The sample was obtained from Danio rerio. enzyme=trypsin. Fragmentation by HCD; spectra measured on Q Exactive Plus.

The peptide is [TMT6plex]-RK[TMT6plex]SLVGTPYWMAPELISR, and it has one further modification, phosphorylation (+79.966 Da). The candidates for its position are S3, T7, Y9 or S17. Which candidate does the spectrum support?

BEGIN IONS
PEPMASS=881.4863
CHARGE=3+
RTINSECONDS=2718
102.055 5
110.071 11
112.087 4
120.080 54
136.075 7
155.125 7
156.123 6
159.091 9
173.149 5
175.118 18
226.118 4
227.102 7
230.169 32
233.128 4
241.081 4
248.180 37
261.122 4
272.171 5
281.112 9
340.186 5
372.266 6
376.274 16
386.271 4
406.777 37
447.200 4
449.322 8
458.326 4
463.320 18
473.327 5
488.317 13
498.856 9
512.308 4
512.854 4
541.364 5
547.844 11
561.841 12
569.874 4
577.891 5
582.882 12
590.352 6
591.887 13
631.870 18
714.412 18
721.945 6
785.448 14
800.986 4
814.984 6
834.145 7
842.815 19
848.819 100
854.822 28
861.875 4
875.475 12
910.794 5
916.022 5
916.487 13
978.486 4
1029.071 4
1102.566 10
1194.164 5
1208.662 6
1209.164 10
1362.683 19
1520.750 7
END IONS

Answer: S3 ([TMT6plex]-RK[TMT6plex]S[Phospho]LVGTPYWMAPELISR). Localization to S3 is in line with b5²⁺ at 561.841, b6²⁺ at 590.352 and y13 at 1520.750; localization to T7 is not. The site that agrees with b5²⁺ at 561.841, y11 at 1362.683 and y13 at 1520.750 is S3 and not Y9. Checked against y6 at 714.412, y7 at 785.448 and y11 at 1362.683: S3 fits, no fit for S17.

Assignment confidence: 0.90
Marked peaks:
ion	m/z
y1	175.12
y4	488.32
y6	714.41
y7	785.45
y8	916.49
y9	1102.57
y11	1362.68
y13	1520.75
b1	386.27
b2²⁺	372.27
b4²⁺	512.31
b5²⁺	561.84
b6²⁺	590.35
b3-H3PO4²⁺	406.78
b4-H3PO4²⁺	463.32
b5-H3PO4²⁺	512.85
b6-H3PO4²⁺	541.36
b7-H3PO4²⁺	591.89
b7-H2O²⁺	631.87
b9-H3PO4²⁺	721.95
b10-H3PO4²⁺	814.98
b12-H3PO4²⁺	916.02
b14-H3PO4²⁺	1029.07
precursor-H3PO4³⁺	848.82
precursor-H2O³⁺	875.48
internal PE	227.10
internal PY-CO	233.13
internal PY	261.12
internal PEL	340.19
internal PYW	447.20
immonium E	102.06
immonium R-NH3	112.09
immonium Y	136.08
immonium W	159.09
whole tag	230.17